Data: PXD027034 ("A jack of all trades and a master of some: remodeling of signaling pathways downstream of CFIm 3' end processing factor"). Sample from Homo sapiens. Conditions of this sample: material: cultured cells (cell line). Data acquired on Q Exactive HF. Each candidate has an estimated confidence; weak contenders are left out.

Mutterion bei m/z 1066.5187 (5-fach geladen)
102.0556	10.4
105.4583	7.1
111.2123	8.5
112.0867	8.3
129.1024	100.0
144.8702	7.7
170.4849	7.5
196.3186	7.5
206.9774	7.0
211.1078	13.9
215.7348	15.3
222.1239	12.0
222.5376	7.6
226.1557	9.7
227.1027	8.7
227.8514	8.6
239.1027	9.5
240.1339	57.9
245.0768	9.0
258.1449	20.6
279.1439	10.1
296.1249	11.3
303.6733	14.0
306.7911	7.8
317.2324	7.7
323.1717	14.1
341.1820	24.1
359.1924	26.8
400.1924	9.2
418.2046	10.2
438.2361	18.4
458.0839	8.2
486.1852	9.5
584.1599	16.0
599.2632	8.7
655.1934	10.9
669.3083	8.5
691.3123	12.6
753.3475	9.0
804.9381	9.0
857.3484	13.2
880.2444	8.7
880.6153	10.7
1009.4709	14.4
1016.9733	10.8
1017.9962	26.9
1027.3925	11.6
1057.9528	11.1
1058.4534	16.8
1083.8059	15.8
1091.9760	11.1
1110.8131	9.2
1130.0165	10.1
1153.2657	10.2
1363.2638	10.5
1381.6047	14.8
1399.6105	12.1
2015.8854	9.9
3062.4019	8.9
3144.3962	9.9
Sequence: none found
Measured neutral mass: 5327.557 Da